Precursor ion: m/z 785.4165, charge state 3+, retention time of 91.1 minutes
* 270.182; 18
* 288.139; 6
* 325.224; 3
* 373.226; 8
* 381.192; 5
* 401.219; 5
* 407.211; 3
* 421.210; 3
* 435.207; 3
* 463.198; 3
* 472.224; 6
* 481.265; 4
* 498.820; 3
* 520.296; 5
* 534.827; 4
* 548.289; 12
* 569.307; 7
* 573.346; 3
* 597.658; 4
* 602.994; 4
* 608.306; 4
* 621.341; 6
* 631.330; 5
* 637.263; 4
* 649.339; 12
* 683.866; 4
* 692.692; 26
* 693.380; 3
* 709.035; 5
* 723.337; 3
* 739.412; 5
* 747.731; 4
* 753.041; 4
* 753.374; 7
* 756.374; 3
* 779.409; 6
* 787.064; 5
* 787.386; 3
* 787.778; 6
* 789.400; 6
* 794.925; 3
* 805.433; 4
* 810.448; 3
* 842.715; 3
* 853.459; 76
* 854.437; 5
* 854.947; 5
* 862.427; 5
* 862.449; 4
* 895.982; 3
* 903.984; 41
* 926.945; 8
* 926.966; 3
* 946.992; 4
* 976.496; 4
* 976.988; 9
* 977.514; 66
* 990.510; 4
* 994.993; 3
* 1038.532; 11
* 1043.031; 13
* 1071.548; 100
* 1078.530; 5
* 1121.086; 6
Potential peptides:
1. LVSMFAPMLERPIIFEAFSR (prob. 90%)
Formula: C110H172N26O27S2; Theoretical neutral mass: 2353.2327 Da; Precursor mass error: -2.1 ppm; Share of listed intensity explained: 38%; Cleavages seen: 6 of 19; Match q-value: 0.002
Identified fragments:
a(6) 621.341
b(6)-H2O 631.330
b(6) 649.339
y(12)²⁺ 739.412
y(6) 756.374
p-H2O³⁺ 779.409
y(14)²⁺ 853.459
b(9) 990.510
b(18)-NH3²⁺ 1038.532
y(18)²⁺ 1071.548
y(19)²⁺ 1121.086

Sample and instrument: The analysed material came from Adineta vaga. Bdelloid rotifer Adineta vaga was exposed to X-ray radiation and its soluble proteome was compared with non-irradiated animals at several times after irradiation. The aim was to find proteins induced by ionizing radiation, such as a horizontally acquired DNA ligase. Conditions of this sample: material: whole animal soluble protein extract. Peptides were generated by digestion with trypsin. The experiment used timsTOF Pro as its mass spectrometer.